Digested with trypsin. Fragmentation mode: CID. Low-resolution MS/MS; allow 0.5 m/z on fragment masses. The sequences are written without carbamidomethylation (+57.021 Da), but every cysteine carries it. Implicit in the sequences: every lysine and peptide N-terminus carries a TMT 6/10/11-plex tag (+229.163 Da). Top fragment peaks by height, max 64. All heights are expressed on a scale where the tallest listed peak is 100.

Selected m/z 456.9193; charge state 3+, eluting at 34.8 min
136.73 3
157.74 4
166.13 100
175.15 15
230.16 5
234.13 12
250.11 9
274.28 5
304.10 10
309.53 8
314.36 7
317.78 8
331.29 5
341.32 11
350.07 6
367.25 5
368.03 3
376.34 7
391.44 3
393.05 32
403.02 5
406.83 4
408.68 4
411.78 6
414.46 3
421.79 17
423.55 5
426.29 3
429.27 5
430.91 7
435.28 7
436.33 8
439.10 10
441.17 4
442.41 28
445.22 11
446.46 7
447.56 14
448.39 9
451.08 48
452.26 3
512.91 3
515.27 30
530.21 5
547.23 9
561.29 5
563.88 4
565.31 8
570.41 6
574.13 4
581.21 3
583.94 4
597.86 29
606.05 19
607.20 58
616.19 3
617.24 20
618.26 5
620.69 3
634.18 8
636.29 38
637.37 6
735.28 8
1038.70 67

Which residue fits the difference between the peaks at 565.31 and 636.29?
A difference of 70.98 is observed; it matches alanine (A), residue mass 71.04.

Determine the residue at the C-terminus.
Arginine (R).

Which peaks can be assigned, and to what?
175.15  y1 +R
331.29  y2 +R
166.13  y2^2
547.23  y4 +TD
634.18  y5 +S
317.78  y5^2
367.25  y6^2 +V
565.31  b3 +SFT
636.29  b4 +A
735.28  b5 +V
411.78  b6^2 +S
1038.70  b8 +TD
597.86  b9^2 +R
530.21  y4-NH3
617.24  y5-NH3
436.33  a2
451.08  p-H2O^3
637.37  b4 13C

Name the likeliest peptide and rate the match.
SFTAVSTDRR - 99%

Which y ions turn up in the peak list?
y1, y2, y4, y5 and y6.

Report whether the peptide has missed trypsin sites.
1; cleavage was missed after R9.